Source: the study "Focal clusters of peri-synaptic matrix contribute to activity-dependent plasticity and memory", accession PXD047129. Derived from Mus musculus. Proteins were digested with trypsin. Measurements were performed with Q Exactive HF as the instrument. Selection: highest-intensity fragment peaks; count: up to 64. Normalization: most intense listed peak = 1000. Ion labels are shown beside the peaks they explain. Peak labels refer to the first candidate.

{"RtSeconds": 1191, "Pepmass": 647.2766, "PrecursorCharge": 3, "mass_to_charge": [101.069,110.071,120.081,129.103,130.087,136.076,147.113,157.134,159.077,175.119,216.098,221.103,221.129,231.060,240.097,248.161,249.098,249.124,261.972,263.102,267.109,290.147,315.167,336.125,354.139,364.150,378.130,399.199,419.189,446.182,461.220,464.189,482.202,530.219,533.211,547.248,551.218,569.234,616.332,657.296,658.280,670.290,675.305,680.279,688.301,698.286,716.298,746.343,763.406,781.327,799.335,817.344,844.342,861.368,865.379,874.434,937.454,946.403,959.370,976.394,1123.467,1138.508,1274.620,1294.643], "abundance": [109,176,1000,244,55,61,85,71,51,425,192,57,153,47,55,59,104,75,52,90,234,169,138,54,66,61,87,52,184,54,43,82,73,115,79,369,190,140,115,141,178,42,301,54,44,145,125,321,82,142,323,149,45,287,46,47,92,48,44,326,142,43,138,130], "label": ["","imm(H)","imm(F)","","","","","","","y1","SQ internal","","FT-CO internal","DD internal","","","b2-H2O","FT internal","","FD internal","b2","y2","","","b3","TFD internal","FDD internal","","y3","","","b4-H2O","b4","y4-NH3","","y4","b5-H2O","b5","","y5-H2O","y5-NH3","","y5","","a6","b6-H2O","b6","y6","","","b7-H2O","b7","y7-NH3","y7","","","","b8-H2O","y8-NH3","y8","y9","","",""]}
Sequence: EHSQSFTFDDAQQEDR, near certain
Mods: none
Formula: C80H114N24O33
Precursor error: +5.1 ppm
Cleavages seen: 14 of 15
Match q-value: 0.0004
Source protein: Chaperone Ric-8A (Ric8a, Q3TIR3)
Taxon: Mus musculus
Measured neutral mass: 1938.808 Da
Order not shown by the fragments: E1-H2